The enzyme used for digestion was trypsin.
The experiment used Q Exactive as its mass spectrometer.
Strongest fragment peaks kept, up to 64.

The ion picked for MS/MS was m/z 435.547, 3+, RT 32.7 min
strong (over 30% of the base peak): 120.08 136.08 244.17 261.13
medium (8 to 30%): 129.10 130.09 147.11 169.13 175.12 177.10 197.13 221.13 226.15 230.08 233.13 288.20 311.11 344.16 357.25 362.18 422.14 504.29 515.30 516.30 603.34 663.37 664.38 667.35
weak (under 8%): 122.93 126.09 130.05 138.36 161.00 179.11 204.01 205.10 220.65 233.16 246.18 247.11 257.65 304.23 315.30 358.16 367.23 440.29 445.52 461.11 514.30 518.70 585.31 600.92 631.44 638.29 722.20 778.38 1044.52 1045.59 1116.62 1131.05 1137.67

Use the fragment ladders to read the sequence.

Precursor (3+) at m/z 435.547: neutral mass 1303.619 Da.

We read the y series from the C-terminus, starting from water plus a proton (19.018):
y1 147.11: +128.09 = K
y2 244.17: +97.06 = P
y3 357.25: +113.08 = L/I
y4 504.29: +147.04 = M(+15.99)
y5 667.35: +163.06 = Y
Whole peptide (MH+) minus the last y ion: 637.28 = an unassigned stretch

b series, N-terminal residue first, counted from a proton (1.007):
b2 261.13: +260.12 = a gap consistent with L/I + M(+15.99), or P + Y
b3 362.18: +101.05 = T
b5 638.29: +276.11 = a gap consistent with E + F

From these steps alone: [260.12]T[276.11]YM[Oxidation]LPK. L stands for leucine or isoleucine, which have the same mass.

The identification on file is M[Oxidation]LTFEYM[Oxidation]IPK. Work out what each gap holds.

- M[Oxidation]L: calculated 260.119, observed 260.12
- FE: calculated 276.111, observed 276.11
Its calculated mass is 1303.619 Da, and the precursor gives 1303.619.

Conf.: confident, 99%
Fragment ions: 147.11 -> y1 | 244.17 -> y2 | 357.25 -> y3 | 504.29 -> y4 | 667.35 -> y5 | 261.13 -> b2 | 362.18 -> b3 | 638.29 -> b5 | 129.10 -> y1-H2O | 130.09 -> y1-NH3 | 226.15 -> y2-H2O | 440.29 -> y4-CH4SO | 778.38 -> y6-H2O | 197.13 -> b2-CH4SO | 344.16 -> b3-H2O | 233.13 -> a2 | 311.11 -> internal YM[Oxidation] | 120.08 -> Imm-F | 136.08 -> Imm-Y